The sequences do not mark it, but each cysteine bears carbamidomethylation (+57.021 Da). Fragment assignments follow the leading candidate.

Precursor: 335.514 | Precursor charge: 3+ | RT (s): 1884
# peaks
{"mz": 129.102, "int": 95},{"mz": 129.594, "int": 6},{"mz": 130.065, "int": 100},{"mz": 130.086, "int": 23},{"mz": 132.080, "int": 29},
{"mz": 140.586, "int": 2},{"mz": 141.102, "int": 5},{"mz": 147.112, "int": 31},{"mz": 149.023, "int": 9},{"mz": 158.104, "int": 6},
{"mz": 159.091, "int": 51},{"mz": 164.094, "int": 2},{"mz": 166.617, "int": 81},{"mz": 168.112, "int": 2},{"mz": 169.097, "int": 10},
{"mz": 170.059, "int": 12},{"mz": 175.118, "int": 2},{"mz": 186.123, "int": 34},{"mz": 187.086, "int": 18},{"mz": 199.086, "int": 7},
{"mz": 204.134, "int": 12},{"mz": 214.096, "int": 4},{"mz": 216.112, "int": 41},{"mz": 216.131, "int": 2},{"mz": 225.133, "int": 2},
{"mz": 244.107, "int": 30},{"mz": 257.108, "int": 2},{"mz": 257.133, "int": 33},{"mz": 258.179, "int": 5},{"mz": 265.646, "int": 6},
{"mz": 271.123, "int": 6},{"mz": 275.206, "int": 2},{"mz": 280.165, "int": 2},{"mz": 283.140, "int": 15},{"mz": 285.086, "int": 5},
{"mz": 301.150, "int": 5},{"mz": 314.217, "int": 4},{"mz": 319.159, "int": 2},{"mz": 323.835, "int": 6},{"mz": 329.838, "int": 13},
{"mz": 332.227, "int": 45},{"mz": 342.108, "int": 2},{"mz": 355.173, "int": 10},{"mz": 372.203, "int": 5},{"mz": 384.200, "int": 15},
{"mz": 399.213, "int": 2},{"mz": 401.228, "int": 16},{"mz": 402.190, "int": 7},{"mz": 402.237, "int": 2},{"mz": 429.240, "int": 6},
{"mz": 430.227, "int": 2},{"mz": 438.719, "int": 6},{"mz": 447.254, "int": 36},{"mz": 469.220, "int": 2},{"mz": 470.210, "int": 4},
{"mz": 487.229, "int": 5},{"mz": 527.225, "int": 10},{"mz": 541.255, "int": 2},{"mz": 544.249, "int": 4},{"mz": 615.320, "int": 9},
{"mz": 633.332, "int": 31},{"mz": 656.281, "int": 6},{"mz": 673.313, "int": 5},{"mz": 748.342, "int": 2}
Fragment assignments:
m/z 147.11: y1 +K
m/z 275.21: y2 +K
m/z 332.23: y3 +G
m/z 166.62: y3++
m/z 447.25: y4 +D
m/z 633.33: y5 +W
m/z 438.72: y7++ +GW
m/z 186.12: b2 +KG
m/z 372.20: b3 +W
m/z 673.31: b5 +WD
m/z 129.10: y1-H2O
m/z 130.09: y1-NH3
m/z 258.18: y2-NH3
m/z 129.59: y2-NH3++
m/z 314.22: y3-H2O
m/z 158.10: y3-NH3++
m/z 429.24: y4-H2O
m/z 430.23: y4-NH3
m/z 615.32: y5-H2O
m/z 168.11: b2-H2O
m/z 169.10: b2-NH3
m/z 355.17: b3-NH3
m/z 541.26: b4-NH3
m/z 656.28: b5-NH3
m/z 329.84: parent-NH3+++
m/z 216.11: GW-CO internal
m/z 244.11: GW internal
m/z 301.15: DGK internal
m/z 487.23: WDGK internal
m/z 159.09: imm(W)
Potential peptides:
1. KGWWDGKK (prob. 0.99)
Molecular formula: C48H69N13O11 | Matched intensity: 64% | Source protein: Secernin-3 (SCRN3, Q0VDG4) | Residues: 210-217 | Organism: Homo sapiens

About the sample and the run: The specimen is from Homo sapiens. The protease used was trypsin. The data were collected using HCD fragmentation.